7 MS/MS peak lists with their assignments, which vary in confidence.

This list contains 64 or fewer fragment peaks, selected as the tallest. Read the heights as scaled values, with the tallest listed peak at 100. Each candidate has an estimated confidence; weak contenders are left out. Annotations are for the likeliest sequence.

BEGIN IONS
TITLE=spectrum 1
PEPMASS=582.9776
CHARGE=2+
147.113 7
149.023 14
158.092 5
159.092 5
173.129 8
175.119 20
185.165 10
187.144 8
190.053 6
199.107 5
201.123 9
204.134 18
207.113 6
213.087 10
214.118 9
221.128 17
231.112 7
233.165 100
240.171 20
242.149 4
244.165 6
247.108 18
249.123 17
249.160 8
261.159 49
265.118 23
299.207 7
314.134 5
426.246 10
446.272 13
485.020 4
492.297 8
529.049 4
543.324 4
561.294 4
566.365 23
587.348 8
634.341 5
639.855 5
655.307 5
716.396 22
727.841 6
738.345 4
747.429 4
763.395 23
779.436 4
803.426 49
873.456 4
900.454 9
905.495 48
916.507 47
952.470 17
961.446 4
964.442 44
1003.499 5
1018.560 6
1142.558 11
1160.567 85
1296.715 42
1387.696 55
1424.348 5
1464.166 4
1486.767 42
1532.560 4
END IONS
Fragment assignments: none made
ID: unknown

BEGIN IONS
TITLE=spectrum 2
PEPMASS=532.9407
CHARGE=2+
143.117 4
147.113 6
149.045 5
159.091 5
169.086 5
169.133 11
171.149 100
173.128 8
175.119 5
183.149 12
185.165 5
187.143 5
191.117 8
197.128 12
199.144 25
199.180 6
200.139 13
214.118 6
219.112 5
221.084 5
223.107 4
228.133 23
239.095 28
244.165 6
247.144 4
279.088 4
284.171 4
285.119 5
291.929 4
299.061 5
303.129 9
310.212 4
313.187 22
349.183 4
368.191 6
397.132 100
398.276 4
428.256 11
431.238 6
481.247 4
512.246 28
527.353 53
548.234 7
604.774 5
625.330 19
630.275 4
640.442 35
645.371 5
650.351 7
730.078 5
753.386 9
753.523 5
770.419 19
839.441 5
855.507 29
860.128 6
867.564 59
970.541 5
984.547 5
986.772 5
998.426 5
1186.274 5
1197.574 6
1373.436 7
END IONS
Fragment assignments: none made
ID: no peptide assigned

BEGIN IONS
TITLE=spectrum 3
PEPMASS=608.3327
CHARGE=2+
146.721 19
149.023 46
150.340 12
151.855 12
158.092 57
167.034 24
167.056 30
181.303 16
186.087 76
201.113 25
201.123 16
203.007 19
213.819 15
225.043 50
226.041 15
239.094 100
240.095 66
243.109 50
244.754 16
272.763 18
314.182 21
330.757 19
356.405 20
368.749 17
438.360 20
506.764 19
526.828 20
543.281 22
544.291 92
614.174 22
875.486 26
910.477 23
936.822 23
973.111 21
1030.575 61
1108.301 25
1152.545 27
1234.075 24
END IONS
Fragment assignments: none made
ID: unassigned

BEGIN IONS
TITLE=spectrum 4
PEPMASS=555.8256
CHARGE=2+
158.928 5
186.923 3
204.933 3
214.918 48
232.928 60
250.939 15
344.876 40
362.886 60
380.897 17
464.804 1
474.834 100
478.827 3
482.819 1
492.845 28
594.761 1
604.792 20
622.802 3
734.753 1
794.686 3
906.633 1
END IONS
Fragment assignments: none made
ID: unassigned

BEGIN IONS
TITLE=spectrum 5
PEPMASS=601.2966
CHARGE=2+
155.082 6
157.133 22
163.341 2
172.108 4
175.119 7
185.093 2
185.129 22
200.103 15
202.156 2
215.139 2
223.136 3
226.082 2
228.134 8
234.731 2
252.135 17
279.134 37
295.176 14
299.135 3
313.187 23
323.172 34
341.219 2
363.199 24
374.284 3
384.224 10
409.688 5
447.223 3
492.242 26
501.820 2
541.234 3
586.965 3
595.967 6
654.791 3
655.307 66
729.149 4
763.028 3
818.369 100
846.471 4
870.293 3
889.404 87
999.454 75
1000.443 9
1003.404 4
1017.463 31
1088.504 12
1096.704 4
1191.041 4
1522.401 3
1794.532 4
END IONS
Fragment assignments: none made
ID: no reliable match

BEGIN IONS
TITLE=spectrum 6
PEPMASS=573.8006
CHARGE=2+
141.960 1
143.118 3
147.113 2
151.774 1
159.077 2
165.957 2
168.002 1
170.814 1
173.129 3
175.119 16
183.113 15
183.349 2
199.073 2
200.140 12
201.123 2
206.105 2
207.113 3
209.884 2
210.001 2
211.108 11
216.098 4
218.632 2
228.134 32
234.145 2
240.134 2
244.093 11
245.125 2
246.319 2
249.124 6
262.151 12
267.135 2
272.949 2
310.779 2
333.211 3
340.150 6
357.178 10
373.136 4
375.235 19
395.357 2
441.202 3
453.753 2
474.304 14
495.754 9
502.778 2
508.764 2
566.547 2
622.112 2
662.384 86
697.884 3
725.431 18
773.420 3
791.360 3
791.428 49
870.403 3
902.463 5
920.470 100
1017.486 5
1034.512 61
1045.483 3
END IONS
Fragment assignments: none made
ID: unidentified

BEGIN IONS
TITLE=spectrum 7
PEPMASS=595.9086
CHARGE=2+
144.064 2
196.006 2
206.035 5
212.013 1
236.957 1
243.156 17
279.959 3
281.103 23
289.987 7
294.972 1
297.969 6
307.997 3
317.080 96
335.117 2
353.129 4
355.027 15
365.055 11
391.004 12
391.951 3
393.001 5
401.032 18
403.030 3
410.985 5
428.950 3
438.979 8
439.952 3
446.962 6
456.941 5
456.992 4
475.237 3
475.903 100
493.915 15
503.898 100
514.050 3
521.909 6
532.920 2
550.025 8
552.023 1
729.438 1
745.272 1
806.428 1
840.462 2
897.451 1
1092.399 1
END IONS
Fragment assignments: none made
ID: unidentified

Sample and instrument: Sample source (organism): Mus musculus. Digested with trypsin. MS instrument: Q Exactive HF. Multiply charged fragments may be listed at their singly charged m/z, since the data were charge-deconvoluted.